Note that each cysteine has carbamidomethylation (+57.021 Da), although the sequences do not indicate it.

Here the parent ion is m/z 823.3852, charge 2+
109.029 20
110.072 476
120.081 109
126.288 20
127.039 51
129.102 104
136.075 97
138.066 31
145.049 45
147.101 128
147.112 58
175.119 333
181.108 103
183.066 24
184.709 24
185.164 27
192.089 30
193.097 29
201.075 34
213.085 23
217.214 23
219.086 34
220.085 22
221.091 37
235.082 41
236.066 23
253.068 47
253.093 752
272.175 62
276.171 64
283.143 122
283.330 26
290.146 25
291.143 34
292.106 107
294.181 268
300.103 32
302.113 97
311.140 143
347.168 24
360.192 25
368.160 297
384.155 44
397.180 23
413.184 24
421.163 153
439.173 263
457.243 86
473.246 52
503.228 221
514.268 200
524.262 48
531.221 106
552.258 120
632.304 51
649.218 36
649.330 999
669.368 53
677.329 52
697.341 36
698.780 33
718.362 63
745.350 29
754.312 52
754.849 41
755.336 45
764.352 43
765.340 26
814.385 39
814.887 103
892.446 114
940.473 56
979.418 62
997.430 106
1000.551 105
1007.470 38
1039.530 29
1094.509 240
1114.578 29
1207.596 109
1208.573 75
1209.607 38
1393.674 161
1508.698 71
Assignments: 110.072: H immonium, 136.075: Y immonium, 175.119: y1, 213.085: DP internal, 235.082: b2-H2O, 253.093: b2, 290.146: y2, 302.113: DW internal, 360.192: PYV internal, 421.163: b3-H2O, 439.173: b3, 524.262: a4, 552.258: b4, 632.304: y5-NH3, 649.330: y5, 697.341: y11^2, 754.312: b6, 754.849: y12^2, 764.352: y6, 814.385: prec-H2O^2, 892.446: y7, 979.418: b8-H2O, 997.430: b8, 1007.470: y8, 1207.596: y10, 1393.674: y11, 1508.698: y12
ID: HDWISDKDPYVDR (prob. 99%)
Mods: none; Molecular formula: C73H104N20O24; Error: +1.6 ppm; Explained intensity: 52%; Cleavages seen: 10 of 12; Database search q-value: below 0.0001; From protein: Uncharacterized protein (CHLRE_10g424250v5, A8ICC1); Position in protein: 71-83; Observed mass: 1644.756 Da; Stretches of unproven order: P9-V11

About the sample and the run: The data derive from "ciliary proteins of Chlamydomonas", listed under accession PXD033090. Organism of origin: Chlamydomonas reinhardtii. The digesting enzyme was trypsin. The mass spectrometer used was Q Exactive HF, with HCD as the fragmentation method.